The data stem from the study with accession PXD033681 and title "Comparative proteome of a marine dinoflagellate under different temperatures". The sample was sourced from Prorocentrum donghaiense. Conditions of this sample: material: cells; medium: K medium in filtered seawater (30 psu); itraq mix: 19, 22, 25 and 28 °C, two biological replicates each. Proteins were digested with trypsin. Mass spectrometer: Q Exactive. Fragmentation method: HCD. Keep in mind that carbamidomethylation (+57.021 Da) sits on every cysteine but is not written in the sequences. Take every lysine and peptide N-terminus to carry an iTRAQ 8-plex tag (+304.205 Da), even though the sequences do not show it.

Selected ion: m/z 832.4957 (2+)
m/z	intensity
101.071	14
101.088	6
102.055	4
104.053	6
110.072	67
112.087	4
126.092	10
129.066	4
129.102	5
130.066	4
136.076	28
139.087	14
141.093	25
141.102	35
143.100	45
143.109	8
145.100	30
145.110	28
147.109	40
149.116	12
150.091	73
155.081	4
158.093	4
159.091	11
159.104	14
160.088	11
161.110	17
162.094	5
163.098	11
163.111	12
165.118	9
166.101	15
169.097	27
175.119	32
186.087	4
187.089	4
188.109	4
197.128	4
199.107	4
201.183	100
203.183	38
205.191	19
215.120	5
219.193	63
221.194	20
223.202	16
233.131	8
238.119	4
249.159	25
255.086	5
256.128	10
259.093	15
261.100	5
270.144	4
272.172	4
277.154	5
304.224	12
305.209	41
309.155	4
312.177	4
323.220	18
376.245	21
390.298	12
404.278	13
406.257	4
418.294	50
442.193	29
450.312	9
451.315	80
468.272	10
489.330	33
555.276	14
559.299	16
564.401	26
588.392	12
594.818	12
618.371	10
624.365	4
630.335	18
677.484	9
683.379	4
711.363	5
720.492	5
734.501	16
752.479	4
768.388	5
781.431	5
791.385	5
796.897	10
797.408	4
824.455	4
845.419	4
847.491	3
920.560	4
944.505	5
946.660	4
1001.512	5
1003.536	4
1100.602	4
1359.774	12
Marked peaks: {"102.055": "imm E", "136.076": "imm Y", "305.209": "intact tag", "376.245": "b1", "451.315": "y1", "489.330": "b2", "564.401": "y2", "618.371": "b3", "720.492": "y4", "781.431": "b4", "944.505": "b5", "1001.512": "b6", "1100.602": "b7"}
Sequence: ALEYYGVLK (highly likely)
Elemental formula: C65[13C]14H126N16[15N]2O20; Share of listed intensity explained: 17%; Bond coverage: 8 of 8; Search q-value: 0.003; Observed mass: 1662.977 Da